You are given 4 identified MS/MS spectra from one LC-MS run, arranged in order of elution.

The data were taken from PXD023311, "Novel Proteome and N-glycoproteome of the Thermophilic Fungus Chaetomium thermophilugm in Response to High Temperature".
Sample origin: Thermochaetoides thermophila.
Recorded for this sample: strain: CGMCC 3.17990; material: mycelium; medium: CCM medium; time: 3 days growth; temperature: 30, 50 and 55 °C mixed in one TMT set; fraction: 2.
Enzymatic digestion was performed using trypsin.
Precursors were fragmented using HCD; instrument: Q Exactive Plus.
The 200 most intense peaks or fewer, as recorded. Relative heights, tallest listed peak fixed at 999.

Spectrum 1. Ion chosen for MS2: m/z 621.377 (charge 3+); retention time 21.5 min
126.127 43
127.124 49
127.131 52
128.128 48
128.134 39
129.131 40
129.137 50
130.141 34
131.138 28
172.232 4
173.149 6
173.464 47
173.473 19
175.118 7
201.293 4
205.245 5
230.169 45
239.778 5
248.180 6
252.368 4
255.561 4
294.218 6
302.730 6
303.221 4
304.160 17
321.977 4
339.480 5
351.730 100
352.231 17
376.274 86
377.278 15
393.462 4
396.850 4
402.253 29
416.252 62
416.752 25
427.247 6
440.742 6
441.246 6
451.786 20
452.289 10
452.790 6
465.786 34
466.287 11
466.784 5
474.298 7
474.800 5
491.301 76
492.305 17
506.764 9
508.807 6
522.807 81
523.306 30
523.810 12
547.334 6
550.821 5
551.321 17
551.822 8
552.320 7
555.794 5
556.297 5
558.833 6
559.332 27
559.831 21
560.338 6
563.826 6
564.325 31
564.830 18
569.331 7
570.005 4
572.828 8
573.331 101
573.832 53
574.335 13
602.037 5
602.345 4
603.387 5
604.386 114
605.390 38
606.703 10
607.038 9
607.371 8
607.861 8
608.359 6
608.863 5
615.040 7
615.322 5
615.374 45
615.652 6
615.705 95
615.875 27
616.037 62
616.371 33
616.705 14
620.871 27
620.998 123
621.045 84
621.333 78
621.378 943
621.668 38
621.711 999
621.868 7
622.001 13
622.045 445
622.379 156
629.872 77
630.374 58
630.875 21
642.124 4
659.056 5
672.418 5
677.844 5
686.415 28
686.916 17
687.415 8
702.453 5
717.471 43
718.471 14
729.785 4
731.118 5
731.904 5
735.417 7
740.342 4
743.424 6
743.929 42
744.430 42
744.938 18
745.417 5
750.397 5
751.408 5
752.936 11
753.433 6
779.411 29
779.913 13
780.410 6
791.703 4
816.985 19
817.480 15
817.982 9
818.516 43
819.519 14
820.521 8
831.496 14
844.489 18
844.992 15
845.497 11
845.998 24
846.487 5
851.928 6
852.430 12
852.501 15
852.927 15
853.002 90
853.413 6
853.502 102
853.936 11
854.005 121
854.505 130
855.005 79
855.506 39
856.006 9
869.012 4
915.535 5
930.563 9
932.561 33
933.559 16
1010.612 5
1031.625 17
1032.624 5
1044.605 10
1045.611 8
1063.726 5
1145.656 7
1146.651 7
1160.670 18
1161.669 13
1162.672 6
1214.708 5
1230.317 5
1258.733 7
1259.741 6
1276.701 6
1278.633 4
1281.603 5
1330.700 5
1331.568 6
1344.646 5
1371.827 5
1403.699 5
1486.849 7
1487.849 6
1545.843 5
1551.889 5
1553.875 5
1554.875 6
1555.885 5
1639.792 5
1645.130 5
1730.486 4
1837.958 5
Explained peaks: [(126.127, "reporter ion"), (127.124, "reporter ion"), (127.131, "reporter ion"), (128.128, "reporter ion"), (128.134, "reporter ion"), (129.131, "reporter ion"), (129.137, "reporter ion"), (130.141, "reporter ion"), (131.138, "reporter ion"), (230.169, "whole tag"), (294.218, "b1++"), (351.730, "b2++"), (352.231, "b2++ M+1"), (376.274, "y1"), (377.278, "y1 M+1"), (416.252, "b3++"), (416.752, "b3++ M+1"), (465.786, "b4++"), (466.287, "b4++ M+1"), (466.784, "b4++ M+2"), (491.301, "y2"), (492.305, "y2 M+1"), (522.807, "b5++"), (523.306, "b5++ M+1"), (523.810, "b5++ M+2"), (564.325, "b6-H2O++"), (564.830, "b6-H2O++ M+1"), (573.331, "b6++"), (573.832, "b6++ M+1"), (574.335, "b6++ M+2"), (604.386, "y3"), (605.390, "y3 M+1"), (615.374, "precursor-H2O+++"), (615.705, "precursor-NH3+++"), (616.037, "precursor-NH3+++ M+1"), (616.371, "precursor-NH3+++ M+2"), (616.705, "precursor-NH3+++ M+3"), (621.378, "precursor+++"), (621.711, "precursor+++ M+1"), (622.045, "precursor+++ M+2"), (622.379, "precursor+++ M+3"), (629.872, "b7++"), (630.374, "b7++ M+1"), (630.875, "b7++ M+2"), (686.415, "b8++"), (686.916, "b8++ M+1"), (687.415, "b8++ M+2"), (702.453, "b2"), (717.471, "y4"), (718.471, "y4 M+1"), (735.417, "b9-NH3++"), (743.929, "b9++"), (744.430, "b9++ M+1"), (744.938, "b9++ M+2"), (818.516, "y5"), (819.519, "y5 M+1"), (820.521, "y5 M+2"), (831.496, "b3"), (915.535, "y6-NH3"), (930.563, "b4"), (932.561, "y6"), (933.559, "y6 M+1"), (1031.625, "y7"), (1032.624, "y7 M+1"), (1044.605, "b5"), (1045.611, "b5 M+1"), (1145.656, "b6"), (1146.651, "b6 M+1"), (1160.670, "y8"), (1161.669, "y8 M+1"), (1162.672, "y8 M+2"), (1258.733, "b7"), (1259.741, "b7 M+1"), (1371.827, "b8"), (1486.849, "b9"), (1487.849, "b9 M+1")]
Assignment: [+229.1629]-K[+229.1629]DEVNTLLDK[+229.1629] [confident]
Explained intensity: 72%

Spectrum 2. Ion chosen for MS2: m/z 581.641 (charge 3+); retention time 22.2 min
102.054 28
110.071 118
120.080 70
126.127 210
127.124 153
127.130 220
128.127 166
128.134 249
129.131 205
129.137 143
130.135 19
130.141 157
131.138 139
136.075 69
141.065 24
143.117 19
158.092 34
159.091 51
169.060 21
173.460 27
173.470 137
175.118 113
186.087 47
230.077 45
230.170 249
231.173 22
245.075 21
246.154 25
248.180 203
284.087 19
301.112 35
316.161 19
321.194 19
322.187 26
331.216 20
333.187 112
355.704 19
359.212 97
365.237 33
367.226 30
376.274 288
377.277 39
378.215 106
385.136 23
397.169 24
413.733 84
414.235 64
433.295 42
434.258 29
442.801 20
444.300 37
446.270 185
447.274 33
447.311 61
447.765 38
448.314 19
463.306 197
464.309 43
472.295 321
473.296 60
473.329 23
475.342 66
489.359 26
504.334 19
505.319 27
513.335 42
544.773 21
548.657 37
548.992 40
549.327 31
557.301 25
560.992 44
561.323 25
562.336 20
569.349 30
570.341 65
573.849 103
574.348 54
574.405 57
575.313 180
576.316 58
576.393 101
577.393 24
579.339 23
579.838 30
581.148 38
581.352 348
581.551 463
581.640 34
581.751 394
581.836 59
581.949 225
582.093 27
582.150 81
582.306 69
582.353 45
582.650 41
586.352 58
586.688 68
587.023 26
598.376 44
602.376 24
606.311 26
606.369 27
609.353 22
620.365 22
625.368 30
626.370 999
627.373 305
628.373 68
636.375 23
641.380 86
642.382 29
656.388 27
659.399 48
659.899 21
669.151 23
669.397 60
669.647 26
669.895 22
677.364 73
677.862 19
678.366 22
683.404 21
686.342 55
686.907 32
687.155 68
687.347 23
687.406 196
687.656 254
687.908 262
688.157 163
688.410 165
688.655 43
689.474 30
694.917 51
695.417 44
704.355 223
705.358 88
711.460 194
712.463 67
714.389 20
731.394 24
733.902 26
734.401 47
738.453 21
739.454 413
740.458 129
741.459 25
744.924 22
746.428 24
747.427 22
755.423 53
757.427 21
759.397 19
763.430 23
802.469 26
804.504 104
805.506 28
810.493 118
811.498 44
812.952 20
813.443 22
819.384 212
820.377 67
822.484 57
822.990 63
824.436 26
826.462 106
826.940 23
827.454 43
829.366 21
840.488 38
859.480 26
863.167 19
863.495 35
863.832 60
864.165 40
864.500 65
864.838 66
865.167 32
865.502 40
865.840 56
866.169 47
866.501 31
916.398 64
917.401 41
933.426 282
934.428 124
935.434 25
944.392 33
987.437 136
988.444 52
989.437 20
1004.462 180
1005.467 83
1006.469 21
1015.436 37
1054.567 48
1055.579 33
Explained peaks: [(102.054, "immonium E"), (126.127, "reporter ion"), (127.124, "reporter ion"), (127.130, "reporter ion"), (128.127, "reporter ion"), (128.134, "reporter ion"), (129.131, "reporter ion"), (129.137, "reporter ion"), (130.135, "reporter ion"), (130.141, "reporter ion"), (131.138, "reporter ion"), (158.092, "y1-NH3"), (175.118, "y1"), (186.087, "int. AN"), (230.077, "int. ND"), (230.170, "whole tag"), (231.173, "whole tag M+1"), (245.075, "int. DE"), (246.154, "y2"), (301.112, "int. AND"), (316.161, "y3-NH3"), (331.216, "a1"), (333.187, "y3"), (359.212, "b1"), (444.300, "a2"), (446.270, "y4"), (447.274, "y4 M+1"), (472.295, "b2"), (473.296, "b2 M+1"), (557.301, "y5-H2O"), (569.349, "b3"), (575.313, "y5"), (576.316, "y5 M+1"), (581.640, "precursor+++"), (598.376, "a4"), (626.370, "b4"), (627.373, "b4 M+1"), (628.373, "b4 M+2"), (686.342, "y6-H2O"), (687.347, "y6-H2O M+1"), (704.355, "y6"), (705.358, "y6 M+1"), (711.460, "a5"), (712.463, "a5 M+1"), (739.454, "b5"), (740.458, "b5 M+1"), (741.459, "b5 M+2"), (810.493, "b6"), (811.498, "b6 M+1"), (819.384, "y7"), (916.398, "y8-NH3"), (917.401, "y8-NH3 M+1"), (933.426, "y8"), (934.428, "y8 M+1"), (935.434, "y8 M+2"), (987.437, "y9-NH3"), (988.444, "y9-NH3 M+1"), (1004.462, "y9"), (1005.467, "y9 M+1"), (1006.469, "y9 M+2")]
Assignment: [+229.1629]-ELPGIANDEELSAR [confident]
Explained intensity: 47%

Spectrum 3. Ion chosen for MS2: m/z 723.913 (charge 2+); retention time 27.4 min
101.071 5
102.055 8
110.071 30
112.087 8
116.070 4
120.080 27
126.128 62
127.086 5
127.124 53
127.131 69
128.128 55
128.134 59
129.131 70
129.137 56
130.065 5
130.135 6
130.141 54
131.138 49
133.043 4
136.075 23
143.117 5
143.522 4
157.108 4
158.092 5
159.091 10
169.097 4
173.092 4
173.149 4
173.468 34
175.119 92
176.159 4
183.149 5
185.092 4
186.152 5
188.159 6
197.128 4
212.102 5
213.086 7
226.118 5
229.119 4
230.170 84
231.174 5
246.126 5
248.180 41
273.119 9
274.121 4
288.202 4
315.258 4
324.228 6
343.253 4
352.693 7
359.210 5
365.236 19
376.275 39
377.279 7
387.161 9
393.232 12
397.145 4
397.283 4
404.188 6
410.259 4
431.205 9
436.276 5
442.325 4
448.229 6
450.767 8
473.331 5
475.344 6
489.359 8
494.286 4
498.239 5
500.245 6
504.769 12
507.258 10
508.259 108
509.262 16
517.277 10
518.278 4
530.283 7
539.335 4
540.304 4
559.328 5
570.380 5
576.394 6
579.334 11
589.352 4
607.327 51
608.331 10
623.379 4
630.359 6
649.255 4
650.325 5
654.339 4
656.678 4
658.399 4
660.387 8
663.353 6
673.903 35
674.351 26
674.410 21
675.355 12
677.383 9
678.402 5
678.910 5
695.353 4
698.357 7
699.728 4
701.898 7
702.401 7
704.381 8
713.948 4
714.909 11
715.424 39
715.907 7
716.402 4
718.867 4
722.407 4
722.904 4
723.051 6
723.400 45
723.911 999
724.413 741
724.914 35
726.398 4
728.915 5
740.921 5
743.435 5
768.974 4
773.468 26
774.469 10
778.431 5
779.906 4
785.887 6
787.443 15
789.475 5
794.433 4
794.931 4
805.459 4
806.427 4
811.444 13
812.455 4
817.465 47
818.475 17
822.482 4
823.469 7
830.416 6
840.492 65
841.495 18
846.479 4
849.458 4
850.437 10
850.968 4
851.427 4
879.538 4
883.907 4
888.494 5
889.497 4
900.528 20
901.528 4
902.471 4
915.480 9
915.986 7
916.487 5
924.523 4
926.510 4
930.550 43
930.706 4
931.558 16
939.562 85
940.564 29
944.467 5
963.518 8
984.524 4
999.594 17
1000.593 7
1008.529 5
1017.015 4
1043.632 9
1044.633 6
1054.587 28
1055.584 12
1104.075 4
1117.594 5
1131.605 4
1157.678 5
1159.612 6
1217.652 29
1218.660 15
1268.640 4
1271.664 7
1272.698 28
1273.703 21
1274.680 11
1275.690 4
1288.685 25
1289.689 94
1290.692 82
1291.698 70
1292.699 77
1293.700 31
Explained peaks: [(112.087, "immonium R-NH3"), (126.128, "reporter ion"), (127.124, "reporter ion"), (127.131, "reporter ion"), (128.128, "reporter ion"), (128.134, "reporter ion"), (129.131, "reporter ion"), (129.137, "reporter ion"), (130.135, "reporter ion"), (130.141, "reporter ion"), (131.138, "reporter ion"), (136.075, "immonium Y"), (157.108, "y1-H2O"), (158.092, "y1-NH3"), (175.119, "y1"), (197.128, "int. VP"), (230.170, "whole tag"), (231.174, "whole tag M+1"), (273.119, "y2-NH3"), (274.121, "y2-NH3 M+1"), (324.228, "int. PLL"), (365.236, "a1"), (387.161, "y3-NH3"), (393.232, "b1"), (404.188, "y3"), (500.245, "y4-NH3"), (508.259, "b2"), (509.262, "b2 M+1"), (517.277, "y4"), (518.278, "y4 M+1"), (579.334, "a3"), (607.327, "b3"), (608.331, "b3 M+1"), (630.359, "y5"), (704.381, "b4"), (714.909, "precursor-H2O++"), (723.911, "precursor++"), (724.413, "precursor++ M+1"), (724.914, "precursor++ M+2"), (743.435, "y6"), (817.465, "b5"), (818.475, "b5 M+1"), (822.482, "y7-H2O"), (823.469, "y7-NH3"), (840.492, "y7"), (841.495, "y7 M+1"), (930.550, "b6"), (931.558, "b6 M+1"), (939.562, "y8"), (940.564, "y8 M+1"), (1043.632, "b7"), (1044.633, "b7 M+1"), (1054.587, "y9"), (1055.584, "y9 M+1"), (1157.678, "b8"), (1272.698, "b9"), (1273.703, "b9 M+1")]
Assignment: [+229.1629]-YDVPLLINDR [confident]
Explained intensity: 69%

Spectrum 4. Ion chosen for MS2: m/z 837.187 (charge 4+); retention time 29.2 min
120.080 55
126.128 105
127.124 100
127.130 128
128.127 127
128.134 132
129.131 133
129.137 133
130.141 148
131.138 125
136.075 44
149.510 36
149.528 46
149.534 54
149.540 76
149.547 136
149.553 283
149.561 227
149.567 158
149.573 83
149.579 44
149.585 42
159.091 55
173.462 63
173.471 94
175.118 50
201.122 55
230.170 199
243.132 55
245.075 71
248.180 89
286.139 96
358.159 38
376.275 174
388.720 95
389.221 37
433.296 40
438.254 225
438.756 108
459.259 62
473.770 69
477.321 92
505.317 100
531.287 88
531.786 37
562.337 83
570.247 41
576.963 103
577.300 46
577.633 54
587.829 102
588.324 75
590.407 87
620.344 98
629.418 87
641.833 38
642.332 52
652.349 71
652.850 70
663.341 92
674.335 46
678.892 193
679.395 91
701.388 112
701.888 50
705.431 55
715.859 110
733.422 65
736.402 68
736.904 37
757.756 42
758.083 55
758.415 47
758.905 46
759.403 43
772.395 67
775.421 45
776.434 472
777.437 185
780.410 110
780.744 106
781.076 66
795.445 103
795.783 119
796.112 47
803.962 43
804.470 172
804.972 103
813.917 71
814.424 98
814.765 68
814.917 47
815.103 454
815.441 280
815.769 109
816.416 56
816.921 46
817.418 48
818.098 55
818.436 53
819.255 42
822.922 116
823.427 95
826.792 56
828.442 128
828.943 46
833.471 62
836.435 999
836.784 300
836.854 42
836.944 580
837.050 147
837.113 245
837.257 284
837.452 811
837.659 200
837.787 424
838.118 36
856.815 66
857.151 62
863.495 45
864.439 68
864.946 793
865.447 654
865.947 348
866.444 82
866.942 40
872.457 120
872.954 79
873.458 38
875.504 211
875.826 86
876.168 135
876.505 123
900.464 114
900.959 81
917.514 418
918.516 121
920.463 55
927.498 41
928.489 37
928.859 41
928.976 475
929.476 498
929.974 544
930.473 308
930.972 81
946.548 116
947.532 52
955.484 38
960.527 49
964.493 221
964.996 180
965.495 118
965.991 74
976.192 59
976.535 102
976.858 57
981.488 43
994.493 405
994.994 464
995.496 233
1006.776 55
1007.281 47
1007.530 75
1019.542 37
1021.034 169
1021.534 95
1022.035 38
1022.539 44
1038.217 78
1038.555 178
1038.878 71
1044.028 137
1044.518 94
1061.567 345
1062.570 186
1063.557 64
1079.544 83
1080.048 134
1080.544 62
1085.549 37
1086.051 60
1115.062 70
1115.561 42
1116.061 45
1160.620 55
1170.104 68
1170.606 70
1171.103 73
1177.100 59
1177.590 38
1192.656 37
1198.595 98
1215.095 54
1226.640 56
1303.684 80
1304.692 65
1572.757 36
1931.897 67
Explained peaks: [(120.080, "immonium F"), (126.128, "reporter ion"), (127.124, "reporter ion"), (127.130, "reporter ion"), (128.127, "reporter ion"), (128.134, "reporter ion"), (129.131, "reporter ion"), (129.137, "reporter ion"), (130.141, "reporter ion"), (131.138, "reporter ion"), (230.170, "whole tag"), (376.275, "y1"), (459.259, "y6++"), (505.317, "y2"), (620.344, "y3"), (715.859, "b10++"), (733.422, "y4"), (772.395, "b11++"), (813.917, "b12-H2O++"), (814.424, "b12-H2O++ M+1"), (822.922, "b12++"), (823.427, "b12++ M+1"), (872.457, "b13++"), (872.954, "b13++ M+1"), (873.458, "b13++ M+2"), (917.514, "y6"), (918.516, "y6 M+1"), (994.493, "b15++"), (994.994, "b15++ M+1"), (995.496, "b15++ M+2"), (1044.028, "b16++"), (1079.544, "b17++"), (1080.048, "b17++ M+1"), (1080.544, "b17++ M+2"), (1115.062, "b18++"), (1115.561, "b18++ M+1"), (1116.061, "b18++ M+2"), (1215.095, "b20++")]
Assignment: [+229.1629]-NIEEARPFEDLTVDEVAAAEPSIDEK[+229.1629] [fairly confident]
Explained intensity: 20%